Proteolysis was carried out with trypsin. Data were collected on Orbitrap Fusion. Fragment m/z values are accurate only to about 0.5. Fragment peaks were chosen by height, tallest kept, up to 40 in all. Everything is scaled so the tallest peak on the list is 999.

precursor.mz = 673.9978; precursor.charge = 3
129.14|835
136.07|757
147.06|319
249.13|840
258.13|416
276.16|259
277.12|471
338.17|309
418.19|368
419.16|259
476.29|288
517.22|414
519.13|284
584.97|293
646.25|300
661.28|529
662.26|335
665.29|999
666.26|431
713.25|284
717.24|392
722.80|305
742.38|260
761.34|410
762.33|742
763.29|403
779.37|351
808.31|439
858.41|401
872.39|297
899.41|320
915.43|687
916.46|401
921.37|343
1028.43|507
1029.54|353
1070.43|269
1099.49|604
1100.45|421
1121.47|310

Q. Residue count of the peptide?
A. 17 residues in total.

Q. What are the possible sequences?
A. KYLNEC[Carbamidomethyl]LAEHTGQSIEK - 99%

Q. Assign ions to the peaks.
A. 129.14 [y1-H2O]; 136.07 [Y immonium]; 147.06 [y1]; 276.16 [y2]; 476.29 [y4]; 519.13 [b4]; 661.28 [y6]; 742.38 [y13-H2O^2+]; 762.33 [y7]; 763.29 [y7 M+1]; 808.31 [b6 or y14^2+]; 899.41 [y8]; 921.37 [b7]; 1028.43 [y9]; 1029.54 [y9 M+1]; 1099.49 [y10]; 1100.45 [y10 M+1]; 1121.47 [b9]